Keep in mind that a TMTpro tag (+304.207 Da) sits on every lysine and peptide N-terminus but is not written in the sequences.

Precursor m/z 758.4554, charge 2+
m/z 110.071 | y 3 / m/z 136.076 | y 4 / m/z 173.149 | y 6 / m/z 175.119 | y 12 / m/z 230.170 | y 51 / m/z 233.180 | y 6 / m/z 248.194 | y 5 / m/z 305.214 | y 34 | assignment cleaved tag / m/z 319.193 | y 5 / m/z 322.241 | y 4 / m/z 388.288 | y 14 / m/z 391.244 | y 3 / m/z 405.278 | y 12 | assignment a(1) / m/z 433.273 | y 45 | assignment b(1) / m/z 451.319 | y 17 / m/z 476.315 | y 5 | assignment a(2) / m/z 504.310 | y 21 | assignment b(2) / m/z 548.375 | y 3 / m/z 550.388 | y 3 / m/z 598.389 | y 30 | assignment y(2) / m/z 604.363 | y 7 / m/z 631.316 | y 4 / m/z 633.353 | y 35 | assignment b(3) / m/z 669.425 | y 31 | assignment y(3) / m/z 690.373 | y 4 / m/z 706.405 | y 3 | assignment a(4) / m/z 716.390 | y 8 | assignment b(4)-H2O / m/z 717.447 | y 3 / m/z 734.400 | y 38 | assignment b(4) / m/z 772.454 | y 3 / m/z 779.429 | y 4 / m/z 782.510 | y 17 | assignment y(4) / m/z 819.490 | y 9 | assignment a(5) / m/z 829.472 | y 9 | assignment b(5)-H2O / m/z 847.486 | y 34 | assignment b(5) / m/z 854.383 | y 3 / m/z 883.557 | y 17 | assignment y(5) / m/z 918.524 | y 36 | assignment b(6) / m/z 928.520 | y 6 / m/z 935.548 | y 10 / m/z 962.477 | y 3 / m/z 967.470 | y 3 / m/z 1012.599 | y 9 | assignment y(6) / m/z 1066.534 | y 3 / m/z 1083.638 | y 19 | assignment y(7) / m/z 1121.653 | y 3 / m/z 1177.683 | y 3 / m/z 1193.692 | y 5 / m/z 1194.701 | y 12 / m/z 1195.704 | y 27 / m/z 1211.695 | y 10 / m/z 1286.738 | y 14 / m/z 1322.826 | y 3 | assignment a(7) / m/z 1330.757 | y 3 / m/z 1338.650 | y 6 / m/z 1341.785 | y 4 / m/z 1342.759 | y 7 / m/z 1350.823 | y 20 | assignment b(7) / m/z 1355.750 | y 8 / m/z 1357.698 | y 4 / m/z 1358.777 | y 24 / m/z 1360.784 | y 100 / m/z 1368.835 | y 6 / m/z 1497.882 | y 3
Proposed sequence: QAETLAKF, very high, 99%
Formula: C57[13C]14H116N12[15N]4O19
Explained intensity: 50%
Backbone bonds with an ion: 7 of 7
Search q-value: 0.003
Source protein: SEC14-like 3 (S. cerevisiae) (Sec14l3, Q5SQ27)
Neutral mass: 1514.896 Da
Specificity: one end was not made by the enzyme

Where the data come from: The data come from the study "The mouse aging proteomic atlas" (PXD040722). Material from Mus musculus was analysed. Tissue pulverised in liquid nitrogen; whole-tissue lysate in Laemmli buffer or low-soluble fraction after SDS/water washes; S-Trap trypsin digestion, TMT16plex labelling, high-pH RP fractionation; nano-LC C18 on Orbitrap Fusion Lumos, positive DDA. Conditions of this sample: strain: C57BL/6J; genotype: wild type; mixed in run: ages 6, 15, 24 and 30 months. Digested with trypsin. Mass spectrometer: Orbitrap Fusion Lumos.